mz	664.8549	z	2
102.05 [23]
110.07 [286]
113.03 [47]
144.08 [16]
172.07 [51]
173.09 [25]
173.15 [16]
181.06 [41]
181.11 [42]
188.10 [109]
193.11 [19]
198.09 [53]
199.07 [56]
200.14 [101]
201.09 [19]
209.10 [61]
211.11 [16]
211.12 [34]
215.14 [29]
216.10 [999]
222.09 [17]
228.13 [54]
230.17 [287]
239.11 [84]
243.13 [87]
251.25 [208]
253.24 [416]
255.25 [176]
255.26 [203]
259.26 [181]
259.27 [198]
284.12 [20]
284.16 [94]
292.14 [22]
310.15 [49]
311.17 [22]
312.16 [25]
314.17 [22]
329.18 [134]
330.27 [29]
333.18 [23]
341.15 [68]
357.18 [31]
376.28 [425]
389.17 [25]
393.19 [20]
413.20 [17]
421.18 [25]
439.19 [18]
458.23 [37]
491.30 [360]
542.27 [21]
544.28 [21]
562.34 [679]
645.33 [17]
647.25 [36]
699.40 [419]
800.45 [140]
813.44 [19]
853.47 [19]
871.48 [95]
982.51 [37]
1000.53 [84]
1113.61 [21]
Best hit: TNIEATHADK[+229.1629] (confident)
PTMs: a TMT 6/10/11-plex tag on K10; Calculated mass: 1327.6935 Da; Matched intensity: 71%; Bond coverage: 8 of 9; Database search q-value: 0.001; Stretches of unproven order: T1-N2
Ion assignments:
immonium E	102.05
immonium H	110.07
int AT	173.09
int HA-CO	181.11
a2	188.10
b2-H2O	198.09
b2-NH3	199.07
int NI-CO	200.14
int EA	201.09
int HA	209.10
int TH-CO	211.12
int IE-CO	215.14
b2	216.10
int NI	228.13
tag ion	230.17
int TH	239.11
int IE	243.13
int ATH-H2O	292.14
int ATH	310.15
b3-H2O	311.17
b3-NH3	312.16
int IEA	314.17
b3	329.18
int NIE	357.18
y1	376.28
int EATH	439.19
b4	458.23
y2	491.30
y3	562.34
y4	699.40
y5	800.45
y6-H2O	853.47
y6	871.48
y7-H2O	982.51
y7	1000.53
y8	1113.61

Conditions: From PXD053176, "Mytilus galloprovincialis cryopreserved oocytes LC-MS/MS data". Species of origin: Mytilus galloprovincialis. Sample conditions: material: oocytes; multiplexed conditions: seawater control, DMSO 1.5 M, ethylene glycol 1.5 M, each cryoprotectant with flash freezing or monitored slow freezing; fraction: 1. Digested with trypsin. Analysis was carried out on LTQ Orbitrap Elite.